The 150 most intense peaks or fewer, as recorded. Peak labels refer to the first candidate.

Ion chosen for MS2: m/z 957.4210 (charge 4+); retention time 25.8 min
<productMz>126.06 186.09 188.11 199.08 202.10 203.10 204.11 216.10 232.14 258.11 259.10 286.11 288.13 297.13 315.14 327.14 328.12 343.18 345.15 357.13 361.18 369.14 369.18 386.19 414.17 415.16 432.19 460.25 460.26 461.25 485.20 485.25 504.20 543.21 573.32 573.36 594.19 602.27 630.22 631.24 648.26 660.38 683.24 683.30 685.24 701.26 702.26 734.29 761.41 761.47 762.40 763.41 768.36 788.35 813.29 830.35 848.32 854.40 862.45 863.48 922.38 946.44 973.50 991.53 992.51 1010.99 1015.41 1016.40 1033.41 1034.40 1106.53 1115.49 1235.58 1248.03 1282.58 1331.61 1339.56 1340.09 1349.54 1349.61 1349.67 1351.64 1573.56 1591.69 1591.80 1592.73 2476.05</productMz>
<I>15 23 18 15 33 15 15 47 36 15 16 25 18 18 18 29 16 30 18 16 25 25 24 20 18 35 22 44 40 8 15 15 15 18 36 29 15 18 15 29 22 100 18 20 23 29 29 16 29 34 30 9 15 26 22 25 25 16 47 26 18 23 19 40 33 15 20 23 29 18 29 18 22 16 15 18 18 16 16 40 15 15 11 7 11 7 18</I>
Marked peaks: 232.14 y2, 361.18 y3, 460.25 y4, 573.32 y5, 660.38 y6, 761.41 y7, 862.45 y8, 991.53 y9, 1106.53 y10, 1235.58 y11, 1349.61 y12, 1591.80 y14, 216.10 b2, 345.15 b3, 432.19 b4, 648.26 b6, 848.32 b8, 1033.41 b10, 343.18 y3-H2O, 973.50 y9-H2O, 1331.61 y12-H2O, 2476.05 y23-H2O, 1282.58 y24-NH3(2+), 1339.56 y25-NH3(2+), 199.08 b2-NH3, 327.14 b3-H2O, 328.12 b3-NH3, 414.17 b4-H2O, 415.16 b4-NH3, 630.22 b6-H2O, 631.24 b6-NH3, 701.26 b7-H2O, 702.26 b7-NH3, 1015.41 b10-H2O, 1016.40 b10-NH3, 1115.49 b11-NH3, 188.11 a2, 203.10 internal TT, 258.11 internal AEG, 288.13 internal SEA, 461.25 y4 isotope
Best hit: NTESSEAEGQVNSGDSNTEANNNKNEDETTSLVEGR
Confidence: 99%
Modified residues: none
Matched intensity: 55%
Backbone bonds with an ion: 18 of 35
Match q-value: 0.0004
Neutral mass: 3825.655 Da
Order not shown by the fragments: N1-T2, S5-E6, A7-E8, G9-Q10, V11-N22, N23-K24, G35-R36

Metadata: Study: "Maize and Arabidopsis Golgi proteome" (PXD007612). The study's record names Arabidopsis thaliana and Zea mays. Sucrose-gradient flotation centrifugation of membranes, optional free-flow electrophoresis fractionation, acetone precipitation, overnight trypsin digestion; nanoLC on C18 ChromXP trap and analytical columns (120 min) coupled to a TripleTOF 5600 plus. Proteolysis was carried out with trypsin. Measurements were performed with TripleTOF 5600 as the instrument.